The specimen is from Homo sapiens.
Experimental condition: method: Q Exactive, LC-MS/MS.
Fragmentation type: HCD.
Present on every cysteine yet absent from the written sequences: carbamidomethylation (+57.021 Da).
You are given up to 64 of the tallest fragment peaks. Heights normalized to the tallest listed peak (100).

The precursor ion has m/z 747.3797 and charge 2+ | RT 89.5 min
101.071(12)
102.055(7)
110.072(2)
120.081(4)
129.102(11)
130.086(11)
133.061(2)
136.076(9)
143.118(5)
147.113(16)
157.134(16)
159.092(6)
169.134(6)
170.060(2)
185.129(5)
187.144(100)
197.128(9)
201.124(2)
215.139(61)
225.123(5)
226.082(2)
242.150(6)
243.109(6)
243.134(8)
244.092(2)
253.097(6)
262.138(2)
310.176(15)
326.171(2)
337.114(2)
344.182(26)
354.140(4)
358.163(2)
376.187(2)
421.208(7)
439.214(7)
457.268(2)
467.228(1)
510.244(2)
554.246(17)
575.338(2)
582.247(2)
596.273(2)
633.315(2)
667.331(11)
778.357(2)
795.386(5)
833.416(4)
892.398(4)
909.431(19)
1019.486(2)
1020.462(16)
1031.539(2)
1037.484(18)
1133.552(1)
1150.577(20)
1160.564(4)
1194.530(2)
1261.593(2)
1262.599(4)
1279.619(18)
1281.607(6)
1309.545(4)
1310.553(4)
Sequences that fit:
1. TLELQNQLDEYK [0.99]
Modified residues: none
Theoretical neutral mass: 1492.7409 Da
Mass error: +2.6 ppm
Protein: Cingulin-like protein 1 (CGNL1, Q0VF96)
Position in protein: 968-979
Measured neutral mass: 1492.745 Da
Order not shown by the fragments: T1-L2
Assignments: 187.144 -> a2 | 215.139 -> b2 | 344.182 -> b3 | 1150.577 -> y9 | 909.431 -> y7 | 1279.619 -> y10 | 1037.484 -> y8 | 554.246 -> y4 | 147.113 -> y1 | 1020.462 -> y8-NH3 | 310.176 -> y2 | 101.071 -> imm(Q) | 130.086 -> y1-NH3 | 129.102 -> y1-H2O | 667.331 -> y5 | 136.076 -> imm(Y) | 197.128 -> b2-H2O | 243.134 -> int LE | 421.208 -> y3-H2O | 102.055 -> imm(E) | 439.214 -> y3 | 243.109 -> int QN | 242.150 -> int LQ | 225.123 -> int LE-H2O | 795.386 -> y6 | 892.398 -> y7-NH3 | 1262.599 -> y10-NH3 | 326.171 -> b3-H2O | 1019.486 -> y8-H2O | 778.357 -> y6-NH3 | 457.268 -> b4 | 510.244 -> y8-H2O^2 | 358.163 -> int LDE | 1133.552 -> y9-NH3